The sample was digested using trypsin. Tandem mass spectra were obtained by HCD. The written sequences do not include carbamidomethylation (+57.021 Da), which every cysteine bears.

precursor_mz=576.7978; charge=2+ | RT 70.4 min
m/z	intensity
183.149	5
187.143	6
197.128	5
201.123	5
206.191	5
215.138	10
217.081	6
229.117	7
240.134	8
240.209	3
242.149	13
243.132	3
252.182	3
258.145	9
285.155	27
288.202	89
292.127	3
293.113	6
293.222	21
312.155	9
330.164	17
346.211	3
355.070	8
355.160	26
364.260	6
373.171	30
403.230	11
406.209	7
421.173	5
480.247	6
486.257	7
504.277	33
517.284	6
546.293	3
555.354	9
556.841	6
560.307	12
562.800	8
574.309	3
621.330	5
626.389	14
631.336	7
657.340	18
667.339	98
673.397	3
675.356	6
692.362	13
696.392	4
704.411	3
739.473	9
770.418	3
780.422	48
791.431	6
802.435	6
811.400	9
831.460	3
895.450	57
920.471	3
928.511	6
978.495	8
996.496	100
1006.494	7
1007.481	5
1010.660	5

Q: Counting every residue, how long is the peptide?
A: Residue count: 9.

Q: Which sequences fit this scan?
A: [Carbamyl]-ITDLYTDLR
Estimated confidence: firm
Competing matches: nothing close

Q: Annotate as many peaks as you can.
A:
m/z 201.123: int DL-CO
m/z 217.081: int TD
m/z 229.117: int DL
m/z 240.134: b2-H2O
m/z 258.145: b2
m/z 288.202: y2
m/z 312.155: int TDL-H2O
m/z 330.164: int TDL
m/z 355.160: b3-H2O
m/z 373.171: b3
m/z 403.230: y3
m/z 486.257: b4
m/z 504.277: y4
m/z 667.339: y5
m/z 780.422: y6
m/z 895.450: y7
m/z 996.496: y8

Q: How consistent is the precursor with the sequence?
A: Calculated m/z 576.7984 implies an error of -1.0 ppm.

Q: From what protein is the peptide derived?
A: Spectrin beta chain, non-erythrocytic 1 (SPTBN1, Q01082), residues 75 to 83.

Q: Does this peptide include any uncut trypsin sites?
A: No, none.

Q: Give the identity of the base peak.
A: Identity of m/z 996.496: y8 - the last 8 residues (TDLYTDLR), charge 1+.